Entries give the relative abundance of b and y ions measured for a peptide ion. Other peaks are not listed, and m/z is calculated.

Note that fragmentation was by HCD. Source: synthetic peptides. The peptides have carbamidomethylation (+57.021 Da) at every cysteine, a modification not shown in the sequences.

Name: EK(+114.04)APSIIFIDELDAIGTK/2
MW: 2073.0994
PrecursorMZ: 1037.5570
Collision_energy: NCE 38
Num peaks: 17
147.113 16 y(1)
305.182 58 y(3)
372.188 60 b(2)
418.266 40 y(4)
443.225 100 b(3)
489.303 47 y(5)
604.330 43 y(6)
717.414 25 y(7)
846.457 41 y(8)
853.478 11 b(7)
961.484 42 y(9)
1074.568 36 y(10)
1221.636 56 y(11)
1334.720 39 y(12)
1447.804 8 y(13)
1534.836 12 y(14)
1631.889 27 y(15)

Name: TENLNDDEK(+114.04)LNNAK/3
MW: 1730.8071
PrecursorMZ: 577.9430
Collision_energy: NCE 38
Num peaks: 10
147.113 100 y(1)
218.150 55 y(2)
231.098 96 b(2)
332.193 44 y(3)
345.140 50 b(3)
446.236 71 y(4)
559.320 97 y(5)
580.781 16 y(9)++
801.458 23 y(6)
930.500 15 y(7)

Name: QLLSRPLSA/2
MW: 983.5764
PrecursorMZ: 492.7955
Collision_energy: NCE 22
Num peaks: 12
177.087 45 y(2)
242.150 34 b(2)
355.234 11 b(3)
372.224 24 y(7)++
387.224 27 y(4)
404.756 3 b(7)++
543.325 22 y(5)
598.367 6 b(5)
630.357 88 y(6)
743.441 100 y(7)
808.504 3 b(7)
856.525 6 y(8)

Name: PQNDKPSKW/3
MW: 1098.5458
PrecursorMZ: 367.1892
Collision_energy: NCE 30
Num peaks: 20
205.097 31 y(1)
226.119 100 b(2)
259.142 66 y(4)++
292.145 1 b(5)++
323.190 6 y(5)++
333.192 44 y(2)
340.162 32 b(3)
340.672 3 b(6)++
380.703 1 y(6)++
384.188 3 b(7)++
420.224 37 y(3)
437.725 7 y(7)++
448.235 10 b(8)++
455.188 46 b(4)
501.754 5 y(8)++
517.277 81 y(4)
583.283 7 b(5)
645.372 4 y(5)
760.399 3 y(6)
874.442 1 y(7)

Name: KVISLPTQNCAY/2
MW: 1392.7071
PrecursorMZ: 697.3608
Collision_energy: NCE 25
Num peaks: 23
182.081 16 y(1)
228.171 4 b(2)
253.118 16 y(2)
341.255 24 b(3)
413.149 8 y(3)
428.287 10 b(4)
491.290 5 b(9)++
527.192 8 y(4)
541.371 100 b(5)
571.305 20 b(10)++
606.824 13 b(11)++
638.424 4 b(6)
655.250 7 y(5)
739.471 6 b(7)
756.298 3 y(6)
853.351 91 y(7)
867.530 15 b(8)
966.435 7 y(8)
981.573 11 b(9)
1053.467 9 y(9)
1141.603 9 b(10)
1166.551 3 y(10)
1212.641 6 b(11)

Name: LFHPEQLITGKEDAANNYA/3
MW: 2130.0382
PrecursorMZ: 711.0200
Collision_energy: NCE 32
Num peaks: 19
253.118 38 y(2)
376.690 13 b(6)++
398.219 100 b(3)
433.232 7 b(7)++
489.774 4 b(8)++
540.298 6 b(9)++
624.314 7 b(5)
697.377 6 b(12)++
752.373 53 b(6)
754.373 6 y(14)++
754.891 13 b(13)++
790.409 10 b(14)++
825.928 13 b(15)++
865.457 80 b(7)
882.949 29 b(16)++
939.971 25 b(17)++
978.541 42 b(8)
1052.464 4 y(10)
1079.588 11 b(9)

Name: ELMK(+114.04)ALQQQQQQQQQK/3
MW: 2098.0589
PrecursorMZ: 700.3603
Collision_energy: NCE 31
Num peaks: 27
147.113 44 y(1)
243.134 67 b(2)
275.171 39 y(2)
394.206 4 y(6)++
403.230 40 y(3)
458.236 8 y(7)++
522.265 8 y(8)++
531.289 52 y(4)
586.294 16 y(9)++
616.312 14 b(4)
650.324 11 y(10)++
659.347 86 y(5)
687.349 24 b(5)
706.866 5 y(11)++
742.384 5 y(12)++
787.406 100 y(6)
800.433 21 b(6)
863.453 35 y(13)++
915.464 93 y(7)
928.492 16 b(7)
928.973 42 y(14)++
1043.523 48 y(8)
1056.551 9 b(8)
1171.581 28 y(9)
1299.640 11 y(10)
1412.724 9 y(11)
1483.761 5 y(12)